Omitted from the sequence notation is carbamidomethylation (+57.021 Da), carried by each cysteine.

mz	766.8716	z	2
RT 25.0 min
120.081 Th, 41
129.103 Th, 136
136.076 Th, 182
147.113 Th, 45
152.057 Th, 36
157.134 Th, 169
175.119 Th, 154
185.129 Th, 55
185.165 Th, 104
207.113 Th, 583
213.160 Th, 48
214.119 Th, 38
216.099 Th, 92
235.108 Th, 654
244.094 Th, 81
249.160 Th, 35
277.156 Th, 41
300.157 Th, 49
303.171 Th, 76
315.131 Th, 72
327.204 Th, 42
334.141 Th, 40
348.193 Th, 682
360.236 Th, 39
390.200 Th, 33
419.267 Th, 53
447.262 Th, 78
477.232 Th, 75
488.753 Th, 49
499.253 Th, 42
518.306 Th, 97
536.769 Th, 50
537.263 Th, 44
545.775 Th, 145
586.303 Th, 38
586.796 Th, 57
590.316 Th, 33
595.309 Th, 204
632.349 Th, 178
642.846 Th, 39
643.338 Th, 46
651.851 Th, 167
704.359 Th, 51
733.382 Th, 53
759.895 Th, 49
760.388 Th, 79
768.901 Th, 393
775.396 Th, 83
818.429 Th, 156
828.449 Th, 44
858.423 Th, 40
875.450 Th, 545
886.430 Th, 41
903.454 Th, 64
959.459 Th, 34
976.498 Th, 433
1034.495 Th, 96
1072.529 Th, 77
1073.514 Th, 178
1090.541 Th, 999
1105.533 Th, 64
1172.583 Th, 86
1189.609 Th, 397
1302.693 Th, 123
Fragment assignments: 157.134 a2 | 129.103 y1-H2O | 1034.495 y9 | 775.396 y7 | 477.232 y4 | 1105.533 y10 | 903.454 y8 | 185.129 b2 | 704.359 y6 | 300.157 b3 | 147.113 y1 | 499.253 b5 | 886.430 y8-NH3 | 390.200 y3 | 590.316 y5
Interpretation: AIDQAMQANLSNEK (0.90)
Elemental formula: C62H105N19O24S
Calculated mass: 1531.7301 Da
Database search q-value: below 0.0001
Measured neutral mass: 1531.729 Da
Residues the ladder does not order: A1-I2, N12-E13

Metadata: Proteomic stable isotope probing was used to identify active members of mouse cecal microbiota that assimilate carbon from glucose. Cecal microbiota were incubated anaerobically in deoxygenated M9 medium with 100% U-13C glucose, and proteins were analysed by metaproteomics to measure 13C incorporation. Conditions of this sample: organism: mouse cecal microbiota; treatment: 100% U-13C glucose labelling; medium: deoxygenated M9 medium with 0.3 g/L sodium thioglycolate; setting: anaerobic incubation. Protease: trypsin. Precursors were fragmented using HCD; instrument: Orbitrap Fusion Lumos.